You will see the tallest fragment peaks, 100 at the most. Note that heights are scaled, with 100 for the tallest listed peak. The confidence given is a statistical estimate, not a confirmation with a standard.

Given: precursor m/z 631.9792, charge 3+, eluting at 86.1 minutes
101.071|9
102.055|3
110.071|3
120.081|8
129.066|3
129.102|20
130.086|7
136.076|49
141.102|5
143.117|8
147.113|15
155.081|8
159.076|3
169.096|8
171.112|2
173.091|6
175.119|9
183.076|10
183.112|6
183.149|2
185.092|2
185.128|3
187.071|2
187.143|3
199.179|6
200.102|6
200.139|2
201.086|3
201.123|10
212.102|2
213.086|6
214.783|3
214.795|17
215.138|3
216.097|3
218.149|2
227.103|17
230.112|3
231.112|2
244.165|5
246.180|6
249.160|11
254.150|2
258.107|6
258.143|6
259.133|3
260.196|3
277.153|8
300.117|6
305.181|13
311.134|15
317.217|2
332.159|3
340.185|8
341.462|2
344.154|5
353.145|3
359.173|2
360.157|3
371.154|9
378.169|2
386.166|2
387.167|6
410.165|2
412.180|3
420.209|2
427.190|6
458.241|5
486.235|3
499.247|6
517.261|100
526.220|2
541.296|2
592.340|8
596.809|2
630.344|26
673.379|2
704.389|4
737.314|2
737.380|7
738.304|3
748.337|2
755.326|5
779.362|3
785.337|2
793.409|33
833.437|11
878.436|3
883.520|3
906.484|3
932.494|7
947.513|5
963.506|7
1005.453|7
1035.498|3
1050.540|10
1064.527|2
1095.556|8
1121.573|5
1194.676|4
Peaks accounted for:
m/z 101.071: Imm-Q
m/z 102.055: a_1
m/z 129.102: y_1-H2O
m/z 130.086: y_1-NH3
m/z 136.076: Imm-Y
m/z 143.117: internal-GL-CO
m/z 147.113: y_1
m/z 159.076: internal-AS
m/z 171.112: internal-GL
m/z 173.091: a_2
m/z 183.076: b_2-H2O
m/z 185.092: internal-PD-CO
m/z 200.102: internal-AQ
m/z 200.139: y_2-H2O
m/z 201.086: b_2
m/z 201.123: y_2-NH3
m/z 212.102: internal-QT-H2O
m/z 213.086: internal-PD
m/z 216.097: internal-TN
m/z 218.149: y_2
m/z 230.112: internal-QT
m/z 249.160: internal-LY-CO
m/z 258.143: internal-SGL
m/z 259.133: y_5++
m/z 277.153: internal-LY
m/z 300.117: internal-PDS
m/z 305.181: y_3
m/z 311.134: b_3-H2O
m/z 344.154: internal-QTN
m/z 371.154: internal-PDSA
m/z 412.180: b_4-H2O
m/z 420.209: y_4
m/z 499.247: y_5-H2O
m/z 517.261: y_5
m/z 526.220: b_5-H2O
m/z 630.344: y_6
m/z 755.326: b_7-H2O
m/z 793.409: y_7
m/z 906.484: y_8
m/z 963.506: y_9
m/z 1050.540: y_10
m/z 1121.573: y_11
Match: EAQTNQTASGLYIPDSAK
Match confidence: 0.99
Modified residues: none
Molecular formula: C80H128N22O31
Share of listed intensity explained: 62%
Backbone bonds with an ion: 12 of 17
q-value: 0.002
Measured neutral mass: 1892.916 Da
Stretches of unproven order: E1-A2, Q3-T7

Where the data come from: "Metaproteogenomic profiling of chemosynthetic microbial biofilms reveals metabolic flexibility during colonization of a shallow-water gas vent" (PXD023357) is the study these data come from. Recorded for this sample: organism: microbial mat metagenome (Epsilon- and Gammaproteobacteria); material: filamentous microbial biofilm; setting: shallow-water marine gas vent, about 3 m depth; extract: total protein, Laemmli buffer and urea, in-gel trypsin digest; method: label-free nanoLC-MS/MS, C18, Q Exactive HF, data-dependent acquisition. Proteins were proteolysed with trypsin.